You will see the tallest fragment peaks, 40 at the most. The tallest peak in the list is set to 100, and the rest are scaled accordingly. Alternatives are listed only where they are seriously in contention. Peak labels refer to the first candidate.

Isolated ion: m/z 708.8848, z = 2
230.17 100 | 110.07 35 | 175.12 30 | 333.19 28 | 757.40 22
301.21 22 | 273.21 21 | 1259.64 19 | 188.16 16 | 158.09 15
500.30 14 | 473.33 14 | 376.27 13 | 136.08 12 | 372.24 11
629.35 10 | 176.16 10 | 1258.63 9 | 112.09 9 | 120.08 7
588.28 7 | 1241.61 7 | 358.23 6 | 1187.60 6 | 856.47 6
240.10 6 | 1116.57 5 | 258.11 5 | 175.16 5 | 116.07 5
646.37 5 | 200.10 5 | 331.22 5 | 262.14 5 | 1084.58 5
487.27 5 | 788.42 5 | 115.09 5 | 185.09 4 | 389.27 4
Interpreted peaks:
175.12	y1+
333.19	y3+
788.42	y7+
1116.57	y10+
301.21	b1+
372.24	b2+
500.30	b3+
629.35	b4+
757.40	b5+
856.47	b6+
1084.58	b8+
158.09	y1-NH3+
273.21	a1+
112.09	imm(R-NH3)
230.17	intact tag
Assignment: (tmt)-AAQEQVLN(deam)ASR
Match confidence: secure
Runners-up: n/a
PTMs: a TMT 6/10/11-plex tag on the N-terminus and deamidation on N8
Monoisotopic mass: 1415.7571 Da
Explained intensity: 58%
Species: Homo sapiens
Order taken from the database: L7-N8, A9-S10

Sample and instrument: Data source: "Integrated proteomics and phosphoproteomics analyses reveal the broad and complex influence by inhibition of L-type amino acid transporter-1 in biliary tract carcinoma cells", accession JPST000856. Sample: Homo sapiens. Sample details: strain: KKU-100; material: biliary tract cancer cells; extract: whole proteome. The peptides come from proteins digested with trypsin. The spectra were recorded on Q Exactive.